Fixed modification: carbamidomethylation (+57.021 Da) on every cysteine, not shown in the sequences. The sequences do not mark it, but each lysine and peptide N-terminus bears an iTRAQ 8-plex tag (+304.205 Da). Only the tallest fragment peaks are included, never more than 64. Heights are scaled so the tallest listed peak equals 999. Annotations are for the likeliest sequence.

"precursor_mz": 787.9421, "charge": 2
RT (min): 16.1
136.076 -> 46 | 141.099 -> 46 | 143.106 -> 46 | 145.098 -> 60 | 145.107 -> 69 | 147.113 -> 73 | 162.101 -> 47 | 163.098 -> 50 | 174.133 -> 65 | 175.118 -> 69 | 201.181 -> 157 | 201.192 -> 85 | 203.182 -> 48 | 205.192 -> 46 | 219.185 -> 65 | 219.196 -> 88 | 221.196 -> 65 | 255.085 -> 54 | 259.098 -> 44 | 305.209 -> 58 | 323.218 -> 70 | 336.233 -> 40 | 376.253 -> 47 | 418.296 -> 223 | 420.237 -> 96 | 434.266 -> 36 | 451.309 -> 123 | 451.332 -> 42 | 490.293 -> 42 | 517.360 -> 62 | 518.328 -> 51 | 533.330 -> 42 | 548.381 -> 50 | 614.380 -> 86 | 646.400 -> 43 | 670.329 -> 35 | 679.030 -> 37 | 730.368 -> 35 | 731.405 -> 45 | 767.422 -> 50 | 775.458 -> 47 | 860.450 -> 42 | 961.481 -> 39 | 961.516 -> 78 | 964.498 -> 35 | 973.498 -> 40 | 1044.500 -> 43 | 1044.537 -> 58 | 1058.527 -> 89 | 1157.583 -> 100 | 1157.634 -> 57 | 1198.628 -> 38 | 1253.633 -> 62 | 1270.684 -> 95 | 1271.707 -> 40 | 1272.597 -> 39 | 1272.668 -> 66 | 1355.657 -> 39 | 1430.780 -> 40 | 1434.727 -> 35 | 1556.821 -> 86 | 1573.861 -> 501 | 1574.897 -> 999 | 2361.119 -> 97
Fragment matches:
418.30 b1
451.31 y1
1157.58 y7
1058.53 y6
614.38 y2
961.52 b6
517.36 b2
305.21 tag ion
775.46 b4
136.08 immonium Y
646.40 b3
Match: LVEEADYK [very likely]
Chemical formula: C57[13C]14H115N15[15N]2O22; Matched intensity: 18%; Bond coverage: 6 of 7; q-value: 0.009; Neutral mass: 1573.870 Da; Residues the ladder does not order: A5-D6

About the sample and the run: In terms of species, the sample is from Arachis hypogaea. Recorded for this sample: run type: fraction series; material: shell; extract: high-pH reversed-phase peptide fraction; itraq channels: mixed treatment conditions. The enzyme used for digestion was trypsin. Acquisition instrument: TripleTOF 5600.